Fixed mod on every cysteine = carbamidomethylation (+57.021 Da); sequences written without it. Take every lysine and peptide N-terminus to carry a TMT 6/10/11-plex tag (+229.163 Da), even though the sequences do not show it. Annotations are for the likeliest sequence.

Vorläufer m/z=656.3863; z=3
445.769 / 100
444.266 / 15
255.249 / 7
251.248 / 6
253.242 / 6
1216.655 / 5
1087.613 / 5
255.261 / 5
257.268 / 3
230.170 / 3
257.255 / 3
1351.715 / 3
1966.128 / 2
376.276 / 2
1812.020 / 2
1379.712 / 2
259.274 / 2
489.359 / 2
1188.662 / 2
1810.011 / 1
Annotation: 376.276 [y1 +K], 489.359 [y2 +I], 1087.613 [b7], 1216.655 [b8 +E], 1379.712 [b9 +Y], 1188.662 [a8], 230.170 [intact tag]
ID: AKAEGGDEYVIK (high)
Modifications: only the fixed ones | Elemental formula: C80[13C]12H150N17[15N]3O26 | Calculated monoisotopic mass: 1966.1344 Da | Precursor mass error: +1.4 ppm | Intensity explained: 12% | Backbone bonds with an ion: 5 of 11 | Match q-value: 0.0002 | Protein: Tubulin-specific chaperone A (A0A3Q2E4L6) | Residues: 40-51 | Observed mass: 1966.137 Da

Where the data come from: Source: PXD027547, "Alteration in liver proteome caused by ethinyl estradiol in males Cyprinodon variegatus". The biological material was derived from Cyprinodon variegatus. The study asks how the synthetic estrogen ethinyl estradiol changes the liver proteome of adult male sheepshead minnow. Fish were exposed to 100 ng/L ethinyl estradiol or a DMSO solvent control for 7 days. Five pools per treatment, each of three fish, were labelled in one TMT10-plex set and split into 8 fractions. The sample: run type: fraction series; material: liver; sex: male; TMT mix: 5 ethinyl estradiol 100 ng/L pools and 5 solvent control (DMSO) pools; time: 7 days exposure. The proteins had been digested by trypsin. The instrument used was LTQ Orbitrap Elite.